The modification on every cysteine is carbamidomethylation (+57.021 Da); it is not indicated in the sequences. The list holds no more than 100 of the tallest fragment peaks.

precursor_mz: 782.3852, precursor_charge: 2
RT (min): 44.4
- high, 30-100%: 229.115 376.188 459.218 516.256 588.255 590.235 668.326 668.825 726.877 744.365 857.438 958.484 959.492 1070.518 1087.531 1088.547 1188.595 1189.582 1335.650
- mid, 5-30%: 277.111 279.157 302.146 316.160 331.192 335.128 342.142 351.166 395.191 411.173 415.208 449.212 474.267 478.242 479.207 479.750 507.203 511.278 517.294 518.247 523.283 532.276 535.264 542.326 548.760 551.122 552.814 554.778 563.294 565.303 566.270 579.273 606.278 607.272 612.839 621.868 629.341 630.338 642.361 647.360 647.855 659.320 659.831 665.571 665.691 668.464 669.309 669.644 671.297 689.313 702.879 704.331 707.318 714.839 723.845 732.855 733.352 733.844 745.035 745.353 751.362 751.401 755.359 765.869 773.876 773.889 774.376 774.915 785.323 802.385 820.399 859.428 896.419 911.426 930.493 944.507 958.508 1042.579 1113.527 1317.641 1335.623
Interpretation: VEFTETLDITHMK (prob. 0.99)
Modified residues: none; Molecular formula: C69H110N16O23S; Calculated monoisotopic mass: 1562.7650 Da; Intensity explained: 45%; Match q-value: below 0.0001; Measured neutral mass: 1562.756 Da
Identified fragments: 229.12 = b2; 376.19 = b3; 415.21 = y3; 459.22 = b4-H2O; 479.21 = int(FTET); 479.75 = y8²⁺; 507.20 = int(EFTE); 516.26 = y4; 535.26 = y9-H2O²⁺; 588.26 = b5-H2O; 606.28 = b5; 629.34 = y5; 659.32 = y11-H2O²⁺; 659.83 = y11-NH3²⁺; 668.33 = y11²⁺; 668.83 = y11²⁺ 13C; 689.31 = b6-H2O; 707.32 = b6; 723.85 = y12-H2O²⁺; 732.86 = y12²⁺; 733.35 = y12²⁺ 13C; 744.37 = y6; 773.88 = parent-NH3²⁺; 802.39 = b7-H2O; 820.40 = b7; 857.44 = y7; 958.51 = y8; 1070.52 = y9-NH3; 1087.53 = y9; 1188.60 = y10; 1317.64 = y11-H2O; 1335.65 = y11

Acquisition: Sample conditions: organism: Macaca fascicularis; material: sperm. Cleavage enzyme: trypsin. MS/MS acquired on timsTOF Pro.